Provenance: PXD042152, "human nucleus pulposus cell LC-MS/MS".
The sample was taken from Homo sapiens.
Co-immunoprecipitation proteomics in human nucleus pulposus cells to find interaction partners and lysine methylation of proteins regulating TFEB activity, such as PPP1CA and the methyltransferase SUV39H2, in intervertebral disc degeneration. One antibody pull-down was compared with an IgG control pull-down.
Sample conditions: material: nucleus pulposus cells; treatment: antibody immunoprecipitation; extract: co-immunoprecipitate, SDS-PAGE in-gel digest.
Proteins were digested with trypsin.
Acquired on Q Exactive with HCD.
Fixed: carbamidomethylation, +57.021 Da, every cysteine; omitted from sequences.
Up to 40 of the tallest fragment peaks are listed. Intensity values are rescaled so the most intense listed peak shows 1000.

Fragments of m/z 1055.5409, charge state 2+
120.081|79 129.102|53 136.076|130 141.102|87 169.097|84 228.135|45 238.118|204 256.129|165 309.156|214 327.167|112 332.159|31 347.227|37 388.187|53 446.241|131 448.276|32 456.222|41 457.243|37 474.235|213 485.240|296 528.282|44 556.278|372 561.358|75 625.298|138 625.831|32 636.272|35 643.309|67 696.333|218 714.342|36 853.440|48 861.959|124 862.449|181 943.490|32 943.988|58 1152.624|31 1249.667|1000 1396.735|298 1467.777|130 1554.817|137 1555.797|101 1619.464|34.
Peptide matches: {"[Gln->pyro-Glu]-QLYPASAFPEDFSILTTVK": "99%"}
Elemental formula: C100H148N20O30
Theoretical neutral mass: 2109.0670 Da
Precursor mass error: +0.1 ppm
Matched intensity: 84%
Bond coverage: 11 of 18
Protein: Collagen alpha-1(V) chain (COL5A1, P20908)
Marked peaks: {"120.081": "imm. F", "129.102": "y1-18", "136.076": "imm. Y", "141.102": "PA-28 internal", "169.097": "PA internal", "238.118": "PAS-18 internal", "256.129": "PAS internal", "327.167": "PASA internal", "332.159": "YPA internal", "347.227": "y3", "388.187": "b3", "448.276": "y4", "457.243": "a4", "474.235": "PASAF internal", "485.240": "b4", "528.282": "a5", "556.278": "b5", "561.358": "y5", "625.298": "b6-18", "643.309": "b6", "696.333": "b7-18", "714.342": "b7", "853.440": "y16-17^2+", "861.959": "y16^2+", "943.490": "y17^2+", "943.988": "y17^2+ 13C", "1152.624": "y10", "1249.667": "y11", "1396.735": "y12", "1467.777": "y13", "1554.817": "y14"}